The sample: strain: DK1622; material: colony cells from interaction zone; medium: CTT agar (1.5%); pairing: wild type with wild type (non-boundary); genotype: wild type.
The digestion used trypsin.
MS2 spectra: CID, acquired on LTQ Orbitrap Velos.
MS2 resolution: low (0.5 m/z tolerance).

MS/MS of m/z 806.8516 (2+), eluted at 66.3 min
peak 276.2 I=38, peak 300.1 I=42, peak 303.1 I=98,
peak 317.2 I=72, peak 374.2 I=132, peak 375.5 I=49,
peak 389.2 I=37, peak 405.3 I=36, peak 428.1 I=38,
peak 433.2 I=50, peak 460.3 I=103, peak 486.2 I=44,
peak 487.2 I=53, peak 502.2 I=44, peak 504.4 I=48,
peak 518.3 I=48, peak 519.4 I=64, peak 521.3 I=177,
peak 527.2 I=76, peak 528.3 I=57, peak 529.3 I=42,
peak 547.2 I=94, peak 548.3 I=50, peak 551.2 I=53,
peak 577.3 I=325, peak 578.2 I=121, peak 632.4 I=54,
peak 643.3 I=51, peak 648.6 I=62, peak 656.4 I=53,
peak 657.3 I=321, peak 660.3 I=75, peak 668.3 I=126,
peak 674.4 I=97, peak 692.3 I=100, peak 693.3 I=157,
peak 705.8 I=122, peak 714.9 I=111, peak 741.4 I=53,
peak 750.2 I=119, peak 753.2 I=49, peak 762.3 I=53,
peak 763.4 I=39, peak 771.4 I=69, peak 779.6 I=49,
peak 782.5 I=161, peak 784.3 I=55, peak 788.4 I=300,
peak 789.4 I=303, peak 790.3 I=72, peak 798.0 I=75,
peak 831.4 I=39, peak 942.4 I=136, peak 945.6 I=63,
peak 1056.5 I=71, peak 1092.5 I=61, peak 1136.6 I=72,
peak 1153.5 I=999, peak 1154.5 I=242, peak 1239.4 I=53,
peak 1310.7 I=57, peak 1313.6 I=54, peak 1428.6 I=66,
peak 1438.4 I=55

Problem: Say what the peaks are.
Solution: y3 +GAR at 303.1; y4 +A at 374.2; y5 +F at 521.3; y6 +F at 668.3; y7 +N at 782.5; y8 +C[Carbamidomethyl] at 942.4; y9 +N at 1056.5; y10 +P at 1153.5; y10²⁺ at 577.3; y11 +C[Carbamidomethyl] at 1313.6; y11²⁺ at 657.3; y12 +D at 1428.6; y12²⁺ at 714.9; y13²⁺ +A at 750.2; b3 +IAD at 300.1; b4 +C[Carbamidomethyl] at 460.3; b7 +PNC[Carbamidomethyl] at 831.4; b9 +NF at 1092.5; b10 +F at 1239.4; y5-NH3 at 504.4; y10-NH3 at 1136.6; y12-H2O²⁺ at 705.8; a6 at 643.3; p-H2O²⁺ at 798.0; y10 isotope at 1154.5

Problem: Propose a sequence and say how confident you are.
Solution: IADC[Carbamidomethyl]PNC[Carbamidomethyl]NFFAGAR
Chance of being right: 99%

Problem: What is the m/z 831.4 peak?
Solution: m/z 831.4 is b7: the first 7 residues (IADCPNC), charge 1+.

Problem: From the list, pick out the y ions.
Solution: y3, y4, y5, y6, y7, y8, y9, y10, y11, y12 and y13.

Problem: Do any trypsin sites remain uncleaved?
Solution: None.